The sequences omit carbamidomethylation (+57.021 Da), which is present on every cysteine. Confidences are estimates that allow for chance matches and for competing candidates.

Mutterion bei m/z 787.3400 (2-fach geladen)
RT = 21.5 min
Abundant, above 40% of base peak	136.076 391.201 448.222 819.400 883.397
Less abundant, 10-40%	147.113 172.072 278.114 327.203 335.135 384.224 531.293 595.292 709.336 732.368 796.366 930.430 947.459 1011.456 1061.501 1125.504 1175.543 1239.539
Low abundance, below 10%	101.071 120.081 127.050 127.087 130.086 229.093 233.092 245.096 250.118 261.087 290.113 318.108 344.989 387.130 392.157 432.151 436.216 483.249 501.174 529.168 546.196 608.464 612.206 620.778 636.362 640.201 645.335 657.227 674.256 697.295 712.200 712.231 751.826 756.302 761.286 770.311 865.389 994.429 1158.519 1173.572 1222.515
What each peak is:
| m/z | ion |
|---|---|
| 147.113 | y1 +K |
| 391.201 | y3 +PM(+15.99) |
| 448.222 | y4 +G |
| 595.292 | y5 +F |
| 709.336 | y6 +N |
| 796.366 | y7 +S |
| 883.397 | y8 +S |
| 1011.456 | y9 +Q |
| 1125.504 | y10 +N |
| 1239.539 | y11 +N |
| 172.072 | b2 +GN |
| 335.135 | b3 +Y |
| 130.086 | y1-NH3 |
| 327.203 | y3-CH4SO |
| 384.224 | y4-CH4SO |
| 531.293 | y5-CH4SO |
| 645.335 | y6-CH4SO |
| 732.368 | y7-CH4SO |
| 819.400 | y8-CH4SO |
| 865.389 | y8-H2O |
| 947.459 | y9-CH4SO |
| 994.429 | y9-NH3 |
| 1061.501 | y10-CH4SO |
| 1175.543 | y11-CH4SO |
| 1222.515 | y11-NH3 |
| 318.108 | b3-NH3 |
| 432.151 | b4-NH3 |
| 546.196 | b5-NH3 |
| 674.256 | b6-NH3 |
| 761.286 | b7-NH3 |
| 229.093 | int. NN |
| 245.096 | int. PM(+15.99) |
| 250.118 | int. NY-CO |
| 278.114 | int. NY |
| 392.157 | int. NYN |
| 101.071 | imm. Q |
| 120.081 | imm. F |
| 136.076 | imm. Y |
Matches:
#1 GNYNNQSSNFGPM(+15.99)K, confident
Calculated mass: 1572.6627 Da; Error: +1.7 ppm; Share of listed intensity explained: 84%; Order taken from the database: G1-N2, P12-M13

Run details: Biological source: Homo sapiens. The sample: strain: HEK293; material: cells; fraction: 06. Spectra were acquired by HCD fragmentation.